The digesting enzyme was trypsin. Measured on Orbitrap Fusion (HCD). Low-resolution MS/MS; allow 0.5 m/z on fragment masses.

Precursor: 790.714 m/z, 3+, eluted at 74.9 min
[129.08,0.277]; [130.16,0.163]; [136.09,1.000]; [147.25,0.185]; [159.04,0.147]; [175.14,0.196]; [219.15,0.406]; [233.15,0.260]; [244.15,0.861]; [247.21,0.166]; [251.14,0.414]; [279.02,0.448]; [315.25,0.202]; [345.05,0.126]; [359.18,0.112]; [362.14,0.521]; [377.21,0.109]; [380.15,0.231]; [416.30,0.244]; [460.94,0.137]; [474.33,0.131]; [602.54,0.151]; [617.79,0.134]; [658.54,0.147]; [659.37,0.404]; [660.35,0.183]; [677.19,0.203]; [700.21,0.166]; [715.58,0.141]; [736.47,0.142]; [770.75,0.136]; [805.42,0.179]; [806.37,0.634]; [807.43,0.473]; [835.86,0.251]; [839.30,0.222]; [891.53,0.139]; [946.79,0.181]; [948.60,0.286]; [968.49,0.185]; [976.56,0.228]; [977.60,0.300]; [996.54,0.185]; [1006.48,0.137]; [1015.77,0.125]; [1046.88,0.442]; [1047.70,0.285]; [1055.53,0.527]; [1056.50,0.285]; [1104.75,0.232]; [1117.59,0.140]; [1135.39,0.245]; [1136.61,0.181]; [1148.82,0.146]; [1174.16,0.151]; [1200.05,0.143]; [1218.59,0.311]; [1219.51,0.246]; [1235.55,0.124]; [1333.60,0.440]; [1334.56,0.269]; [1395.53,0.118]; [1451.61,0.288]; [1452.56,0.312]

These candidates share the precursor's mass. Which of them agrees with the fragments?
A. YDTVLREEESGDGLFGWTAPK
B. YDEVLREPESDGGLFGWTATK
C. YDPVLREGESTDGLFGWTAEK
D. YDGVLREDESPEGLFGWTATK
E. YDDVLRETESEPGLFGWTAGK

YDTVLREEESGDGLFGWTAPK, choice A. The b and y ions that match come to 18 for A, 5 for B, 6 for C, 6 for D and 4 for E.

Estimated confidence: very high
Ions assigned:
imm. Y	136.09
y2	244.15
y7	806.37
b3-H2O	362.14
b2	279.02
y19++	1046.88
a2	251.14
y6	659.37
b13 13C	1452.56
y12-NH3	1218.59
b13	1451.61
y1-H2O	129.08
y12-NH3 13C	1219.51
b9	1135.39
y4	416.30
b3	380.15
y9	976.56
y3	315.25
y6 13C	660.35
y17++	946.79
imm. W	159.04
y20+++	736.47
b9-H2O	1117.59
b8	1006.48
y12	1235.55